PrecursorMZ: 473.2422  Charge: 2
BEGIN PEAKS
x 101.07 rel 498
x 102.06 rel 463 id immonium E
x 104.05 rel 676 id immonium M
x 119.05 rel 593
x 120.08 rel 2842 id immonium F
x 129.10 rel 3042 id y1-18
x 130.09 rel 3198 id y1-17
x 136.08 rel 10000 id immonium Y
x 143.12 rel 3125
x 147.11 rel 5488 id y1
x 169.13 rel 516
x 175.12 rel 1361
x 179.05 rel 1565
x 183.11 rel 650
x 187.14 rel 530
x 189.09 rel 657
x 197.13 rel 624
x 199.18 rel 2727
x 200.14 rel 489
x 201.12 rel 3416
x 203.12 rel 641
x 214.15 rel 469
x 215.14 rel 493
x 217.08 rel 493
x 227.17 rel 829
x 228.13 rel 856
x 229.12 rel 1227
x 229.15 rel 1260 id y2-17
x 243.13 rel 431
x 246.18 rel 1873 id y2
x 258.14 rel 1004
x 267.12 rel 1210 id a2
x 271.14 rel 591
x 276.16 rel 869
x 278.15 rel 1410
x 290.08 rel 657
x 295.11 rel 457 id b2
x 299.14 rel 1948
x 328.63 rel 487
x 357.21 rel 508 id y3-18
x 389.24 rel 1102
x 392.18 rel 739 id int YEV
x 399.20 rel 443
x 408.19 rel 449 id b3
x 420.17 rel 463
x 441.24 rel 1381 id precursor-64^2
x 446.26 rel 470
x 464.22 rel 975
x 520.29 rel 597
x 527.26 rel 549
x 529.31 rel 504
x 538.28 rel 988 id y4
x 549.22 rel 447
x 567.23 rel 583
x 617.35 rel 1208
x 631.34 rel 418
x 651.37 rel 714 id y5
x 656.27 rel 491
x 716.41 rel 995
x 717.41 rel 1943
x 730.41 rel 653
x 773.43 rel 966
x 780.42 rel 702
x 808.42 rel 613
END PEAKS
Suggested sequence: M[+15.9949]FLYEVK (confidence 99%)
Modified residues: oxidation on M1
Molecular formula: C45H68N8O12S
Theoretical neutral mass: 944.4677 Da
Error: +2.2 ppm
Matched intensity: 45%
Bonds covered: 4 of 6
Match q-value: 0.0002

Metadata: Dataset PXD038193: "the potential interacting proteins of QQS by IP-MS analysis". Organism of origin: Arabidopsis thaliana. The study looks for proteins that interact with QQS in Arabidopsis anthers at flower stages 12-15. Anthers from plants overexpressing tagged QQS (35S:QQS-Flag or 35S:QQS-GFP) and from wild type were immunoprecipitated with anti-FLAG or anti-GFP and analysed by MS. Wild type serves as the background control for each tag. Conditions of this sample: material: anthers; time: flower stage 12-15; genotype: QQS overexpression (35S:QQS-GFP); extract: anti-GFP immunoprecipitation. Enzymatic digestion was performed using trypsin. The instrument in this experiment was LTQ; ions were fragmented by HCD.